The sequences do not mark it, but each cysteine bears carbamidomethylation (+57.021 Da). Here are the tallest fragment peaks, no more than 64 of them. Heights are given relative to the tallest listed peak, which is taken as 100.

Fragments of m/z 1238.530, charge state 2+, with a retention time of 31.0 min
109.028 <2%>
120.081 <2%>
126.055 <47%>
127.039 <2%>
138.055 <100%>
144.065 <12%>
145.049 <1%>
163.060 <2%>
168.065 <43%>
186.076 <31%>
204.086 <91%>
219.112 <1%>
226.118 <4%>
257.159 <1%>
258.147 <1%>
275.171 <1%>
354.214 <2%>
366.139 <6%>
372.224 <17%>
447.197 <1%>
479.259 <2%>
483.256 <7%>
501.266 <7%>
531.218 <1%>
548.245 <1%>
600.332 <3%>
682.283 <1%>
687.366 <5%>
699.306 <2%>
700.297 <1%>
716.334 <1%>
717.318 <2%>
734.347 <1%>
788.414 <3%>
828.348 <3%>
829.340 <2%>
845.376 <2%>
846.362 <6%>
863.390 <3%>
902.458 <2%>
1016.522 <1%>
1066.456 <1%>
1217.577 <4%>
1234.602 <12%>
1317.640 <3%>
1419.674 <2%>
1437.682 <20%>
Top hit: FANNTSVEPQK, glycosylated (about 1241 Da of glycan, composition uncertain) (confidence 0.90)
Neutral mass: 2475.045 Da
Identified fragments:
120.081: immonium F
138.055: oxonium HexNAc fragment
144.065: oxonium HexNAc fragment
168.065: oxonium HexNAc-2H2O
186.076: oxonium HexNAc-H2O
204.086: oxonium HexNAc
219.112: b2
226.118: internal PQ
257.159: y2-H2O
258.147: y2-NH3
275.171: y2
354.214: y3-H2O
366.139: oxonium HexHexNAc
372.224: y3
447.197: b4
483.256: y4-H2O
501.266: y4
531.218: b5-NH3
548.245: b5
600.332: y5
687.366: y6
716.334: b7-H2O
717.318: b7-NH3
734.347: b7
788.414: y7
845.376: b8-H2O
846.362: b8-NH3
863.390: b8
902.458: y8
1234.602: Y0
1437.682: Y1

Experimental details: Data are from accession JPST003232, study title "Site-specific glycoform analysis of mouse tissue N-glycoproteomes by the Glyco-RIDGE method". The specimen is from Mus musculus. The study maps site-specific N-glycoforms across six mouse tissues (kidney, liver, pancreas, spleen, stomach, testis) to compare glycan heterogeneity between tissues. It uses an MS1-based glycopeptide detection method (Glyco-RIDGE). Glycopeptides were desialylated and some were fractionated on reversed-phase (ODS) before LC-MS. The sample: material: pancreas. enzyme=trypsin. Measurements were performed with LTQ Orbitrap Velos as the instrument.